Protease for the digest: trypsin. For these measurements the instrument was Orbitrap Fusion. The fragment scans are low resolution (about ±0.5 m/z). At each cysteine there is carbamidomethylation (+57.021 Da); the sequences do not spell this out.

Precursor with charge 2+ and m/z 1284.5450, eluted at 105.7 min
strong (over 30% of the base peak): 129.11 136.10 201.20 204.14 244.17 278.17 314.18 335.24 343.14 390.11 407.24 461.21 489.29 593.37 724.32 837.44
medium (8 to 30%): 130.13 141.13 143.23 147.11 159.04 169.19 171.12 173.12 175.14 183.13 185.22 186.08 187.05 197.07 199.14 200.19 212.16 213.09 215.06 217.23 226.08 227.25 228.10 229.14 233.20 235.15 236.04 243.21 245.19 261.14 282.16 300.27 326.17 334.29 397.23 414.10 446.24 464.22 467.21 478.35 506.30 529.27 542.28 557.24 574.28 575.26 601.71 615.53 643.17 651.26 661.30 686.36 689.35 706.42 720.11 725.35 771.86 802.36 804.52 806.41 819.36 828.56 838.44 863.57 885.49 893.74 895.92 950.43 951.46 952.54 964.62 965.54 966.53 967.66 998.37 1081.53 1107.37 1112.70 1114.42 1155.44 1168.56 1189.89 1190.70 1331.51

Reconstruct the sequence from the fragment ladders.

The precursor ion at m/z 1284.5450 carries charge 2+, so its neutral mass is 2567.075 Da.

y series, C-terminal end first, starting from the mass of water plus a proton (19.018):
y1 147.11: +128.09 = K/Q
y2 204.14: +57.03 = G
y3 335.24: +131.10 = M
y4 464.22: +128.98 = E
y5 593.37: +129.15 = E
y6 724.32: +130.95 = M
y7 837.44: +113.12 = L/I
y8 966.53: +129.09 = E
y9 1081.53: +115.00 = D
y10 1168.56: +87.03 = S
y11 1331.51: +162.95 = Y
Difference between MH+ and the last y ion: 1236.57 = an unassigned stretch

We read the b series from the N-terminus, starting from a proton (1.007):
b2 278.17: +277.16 = perhaps N + Y (order unknown)
b3 407.24: +129.07 = E
b4 506.30: +99.06 = V
b6 706.42: +200.12 = perhaps A + E, or L/I + S, or T + V (order unknown)
b7 819.36: +112.94 = L/I
b8 950.43: +131.07 = M

Across the two ladders, b 950.43 to the complement of y 1331.51: 287.15 = perhaps M + R, or T + W (order unknown)

Together the steps give (277.16 Da)EV(200.12 Da)LM(287.15 Da)YSDELMEEMG(K/Q), with each open stretch written as its mass. Read L as L or I.

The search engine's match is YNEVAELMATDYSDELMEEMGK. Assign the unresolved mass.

277.16 = YN (calculated 277.106)
200.12 = AE (calculated 200.080)
287.15 = ATD (calculated 287.112)
Whole peptide: calculated 2567.075 Da, measured 2567.075.

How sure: very high, 99%
Fragment matches:
- y1-H2O, 129.11
- y1, 147.11
- y2, 204.14
- b2-NH3, 261.14
- b2, 278.17
- y3, 335.24
- b3-NH3, 390.11
- b3, 407.24
- y4-H2O, 446.24
- y4, 464.22
- a4, 478.35
- b4-NH3, 489.29
- b4, 506.30
- y5, 593.37
- b6-NH3, 689.35
- b6, 706.42
- y6, 724.32
- y6 isotope, 725.35
- b7-NH3, 802.36
- b7, 819.36
- y7, 837.44
- y7 isotope, 838.44
- b8, 950.43
- y8, 966.53
- y8 isotope, 967.66
- y9, 1081.53
- y10, 1168.56
- y11, 1331.51